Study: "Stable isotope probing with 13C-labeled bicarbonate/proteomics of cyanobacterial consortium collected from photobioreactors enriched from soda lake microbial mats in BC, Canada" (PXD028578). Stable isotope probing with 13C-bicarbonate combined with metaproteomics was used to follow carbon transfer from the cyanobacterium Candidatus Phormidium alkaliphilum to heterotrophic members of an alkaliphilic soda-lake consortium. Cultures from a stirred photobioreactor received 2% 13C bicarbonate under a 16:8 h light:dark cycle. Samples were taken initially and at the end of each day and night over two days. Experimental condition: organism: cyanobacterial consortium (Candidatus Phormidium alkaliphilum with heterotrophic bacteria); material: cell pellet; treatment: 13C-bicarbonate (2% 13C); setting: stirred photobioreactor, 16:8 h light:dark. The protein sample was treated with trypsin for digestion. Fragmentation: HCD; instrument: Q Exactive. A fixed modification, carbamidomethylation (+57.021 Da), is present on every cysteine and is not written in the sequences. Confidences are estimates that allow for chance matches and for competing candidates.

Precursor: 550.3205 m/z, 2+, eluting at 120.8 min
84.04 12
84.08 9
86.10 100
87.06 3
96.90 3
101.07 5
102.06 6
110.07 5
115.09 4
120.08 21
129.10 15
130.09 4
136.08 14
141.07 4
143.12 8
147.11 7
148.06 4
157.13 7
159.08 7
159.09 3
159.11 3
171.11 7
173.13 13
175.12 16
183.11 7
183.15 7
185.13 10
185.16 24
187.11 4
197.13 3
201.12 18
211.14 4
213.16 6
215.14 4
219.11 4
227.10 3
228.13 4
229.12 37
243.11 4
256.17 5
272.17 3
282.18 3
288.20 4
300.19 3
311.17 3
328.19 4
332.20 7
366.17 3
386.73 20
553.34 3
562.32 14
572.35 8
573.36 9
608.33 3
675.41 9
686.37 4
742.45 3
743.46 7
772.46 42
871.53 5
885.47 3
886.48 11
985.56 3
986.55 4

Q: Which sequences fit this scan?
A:
- LDVPLSQSLK, probability 0.99

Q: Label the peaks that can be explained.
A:
- immonium Q-NH3, 84.04
- immonium K-NH3, 84.08
- immonium L/I, 86.10
- immonium Q, 101.07
- y1-H2O, 129.10
- y1-NH3, 130.09
- y1, 147.11
- PL-CO internal, 183.15
- VP internal, 197.13
- a2, 201.12
- PL internal, 211.14
- b2, 229.12
- a3, 300.19
- b3, 328.19
- y7++, 386.73
- y5, 562.32
- y6, 675.41
- y7, 772.46
- y8, 871.53
- y9, 986.55